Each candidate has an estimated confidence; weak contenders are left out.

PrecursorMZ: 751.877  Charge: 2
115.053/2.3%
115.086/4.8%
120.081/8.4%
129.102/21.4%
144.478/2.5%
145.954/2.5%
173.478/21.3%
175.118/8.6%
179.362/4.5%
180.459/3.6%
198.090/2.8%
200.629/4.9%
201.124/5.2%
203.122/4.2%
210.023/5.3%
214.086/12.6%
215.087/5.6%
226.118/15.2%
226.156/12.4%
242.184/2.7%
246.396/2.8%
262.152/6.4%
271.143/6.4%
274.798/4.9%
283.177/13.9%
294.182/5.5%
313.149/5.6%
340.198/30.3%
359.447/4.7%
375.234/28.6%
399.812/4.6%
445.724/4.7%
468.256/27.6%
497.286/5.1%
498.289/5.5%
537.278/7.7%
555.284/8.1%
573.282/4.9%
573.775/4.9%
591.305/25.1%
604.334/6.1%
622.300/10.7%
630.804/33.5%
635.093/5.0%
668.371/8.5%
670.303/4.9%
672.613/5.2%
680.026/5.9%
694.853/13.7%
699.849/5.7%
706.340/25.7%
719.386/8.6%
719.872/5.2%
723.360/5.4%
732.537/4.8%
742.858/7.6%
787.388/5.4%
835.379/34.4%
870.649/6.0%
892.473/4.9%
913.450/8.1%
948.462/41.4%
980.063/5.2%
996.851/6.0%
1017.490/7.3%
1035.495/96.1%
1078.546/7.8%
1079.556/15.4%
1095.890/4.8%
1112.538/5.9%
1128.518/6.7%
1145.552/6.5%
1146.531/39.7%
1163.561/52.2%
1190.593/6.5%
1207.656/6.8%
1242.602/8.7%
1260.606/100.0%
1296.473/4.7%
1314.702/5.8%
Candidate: K(+114.04)PQSLEDTDLSR
Probability: 99%
Modifications: a diglycine remnant of ubiquitin on K1 | Elemental formula: C61H103N19O25 | Calculated mass: 1501.7372 Da | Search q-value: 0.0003 | Species: Mus musculus
Ions assigned:
175.12  y_1
262.15  y_2
375.23  y_3
591.31  y_5
706.34  y_6
835.38  y_7
948.46  y_8
1035.50  y_9
1163.56  y_10
1260.61  y_11
630.80  y_11^2
340.20  b_2
468.26  b_3
555.28  b_4
668.37  b_5
1128.52  b_9
1017.49  y_9-H2O
1145.55  y_10-H2O
1146.53  y_10-NH3
573.28  y_10-H2O^2
573.78  y_10-NH3^2
1242.60  y_11-H2O
622.30  y_11-NH3^2
537.28  b_4-H2O
742.86  p-H2O^2
201.12  internal SL
226.12  internal PQ
313.15  internal PQS
670.30  internal PQSLED

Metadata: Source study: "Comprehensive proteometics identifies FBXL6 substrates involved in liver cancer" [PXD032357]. The sample was prepared from Mus musculus. Protease: trypsin. Peptides were fragmented with HCD and the spectra were recorded on Orbitrap Fusion.